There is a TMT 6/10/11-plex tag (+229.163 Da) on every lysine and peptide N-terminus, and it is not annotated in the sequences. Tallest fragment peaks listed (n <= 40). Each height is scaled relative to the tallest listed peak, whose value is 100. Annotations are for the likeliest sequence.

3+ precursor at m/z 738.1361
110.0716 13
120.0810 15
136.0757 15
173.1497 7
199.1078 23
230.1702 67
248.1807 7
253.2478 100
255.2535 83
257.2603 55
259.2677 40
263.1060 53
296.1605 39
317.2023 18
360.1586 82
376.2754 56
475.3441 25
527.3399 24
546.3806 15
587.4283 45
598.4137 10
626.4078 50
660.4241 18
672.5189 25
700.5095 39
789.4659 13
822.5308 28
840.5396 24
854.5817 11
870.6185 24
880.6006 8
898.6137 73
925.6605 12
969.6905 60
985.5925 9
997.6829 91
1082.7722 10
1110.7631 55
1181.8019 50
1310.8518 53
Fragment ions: 230.1702 = tag ion, 376.2754 = y1, 475.3441 = y2, 546.3806 = y3, 587.4283 = b1, 660.4241 = y4, 672.5189 = a2, 700.5095 = b2, 789.4659 = y5, 870.6185 = a4, 880.6006 = b4-H2O, 898.6137 = b4, 969.6905 = a5, 997.6829 = b5, 1082.7722 = a6, 1110.7631 = b6, 1181.8019 = b7, 1310.8518 = b8
Peptide: KIPTVIAEIENAVK (confidence 99%)
Modifications: only the fixed ones | Molecular formula: C93[13C]12H181N20[15N]3O27 | Mass error: +2.4 ppm | Share of listed intensity explained: 50% | Bonds covered: 12 of 13 | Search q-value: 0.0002 | From protein: Uncharacterized protein (KIW84_030684, A0A9D4XR52) | Protein positions: 194-207 | Precursor neutral mass: 2211.386 Da

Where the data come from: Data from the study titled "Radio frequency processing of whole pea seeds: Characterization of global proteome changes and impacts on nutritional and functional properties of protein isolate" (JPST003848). The sample under study is from Lathyrus oleraceus subsp. oleraceus. Experimental condition: material: seed protein isolate. The proteins underwent trypsin digestion. The mass spectrometer used for acquisition was Q Exactive.